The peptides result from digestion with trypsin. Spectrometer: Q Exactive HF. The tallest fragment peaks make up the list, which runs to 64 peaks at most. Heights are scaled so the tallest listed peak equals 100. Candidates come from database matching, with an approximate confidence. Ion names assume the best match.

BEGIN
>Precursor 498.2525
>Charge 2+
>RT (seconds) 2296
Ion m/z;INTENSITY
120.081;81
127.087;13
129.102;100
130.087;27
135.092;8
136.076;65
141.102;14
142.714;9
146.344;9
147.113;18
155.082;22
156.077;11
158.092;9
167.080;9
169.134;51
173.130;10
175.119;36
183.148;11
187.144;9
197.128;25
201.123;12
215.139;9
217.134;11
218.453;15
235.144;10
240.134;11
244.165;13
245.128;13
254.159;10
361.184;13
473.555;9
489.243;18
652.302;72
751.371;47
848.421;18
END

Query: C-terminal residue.
Arginine (R)

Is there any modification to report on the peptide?
Nope.

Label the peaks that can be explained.
175.119: y1, 361.184: y3, 489.243: y4, 652.302: y5, 751.371: y6, 848.421: y7, 245.128: b2, 158.092: y1-NH3, 217.134: a2, 169.134: int PV-CO, 197.128: int PV, 120.081: imm. F, 136.076: imm. Y

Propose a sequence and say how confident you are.
FPVYQGER
Assignment confidence: 99%

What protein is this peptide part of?
Endoplasmic reticulum chaperone BIP (ABL_06241, A0A117E173, Aspergillus niger), residues 445 to 452; the same sequence is also encoded elsewhere (other genes: 6).

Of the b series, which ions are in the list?
b2.

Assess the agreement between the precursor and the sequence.
Calculated m/z: 498.2509; error: +3.2 ppm.